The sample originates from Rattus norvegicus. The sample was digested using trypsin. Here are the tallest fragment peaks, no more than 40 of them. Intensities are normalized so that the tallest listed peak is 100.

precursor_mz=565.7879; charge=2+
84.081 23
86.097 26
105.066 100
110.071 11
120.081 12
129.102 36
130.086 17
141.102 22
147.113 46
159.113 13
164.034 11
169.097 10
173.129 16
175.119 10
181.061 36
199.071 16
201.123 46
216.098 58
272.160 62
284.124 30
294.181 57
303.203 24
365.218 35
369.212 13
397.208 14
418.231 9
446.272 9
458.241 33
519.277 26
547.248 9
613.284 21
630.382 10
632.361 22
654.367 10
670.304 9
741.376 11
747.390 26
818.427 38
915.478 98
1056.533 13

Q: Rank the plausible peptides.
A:
* SQPADITDGVK, probability 0.99

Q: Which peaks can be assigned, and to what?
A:
  84.08 immonium K-17
  86.10 immonium L/I
  129.10 y1-18
  130.09 y1-17
  141.10 internal PA-28
  147.11 y1
  169.10 internal PA
  199.07 b2-17
  216.10 b2
  284.12 internal PAD
  303.20 y3
  397.21 internal PADI
  418.23 y4
  458.24 y9^2
  519.28 y5
  613.28 internal PADITD
  632.36 y6
  747.39 y7
  818.43 y8
  915.48 y9

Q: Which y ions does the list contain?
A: y1, y3, y4, y5, y6, y7, y8 and y9.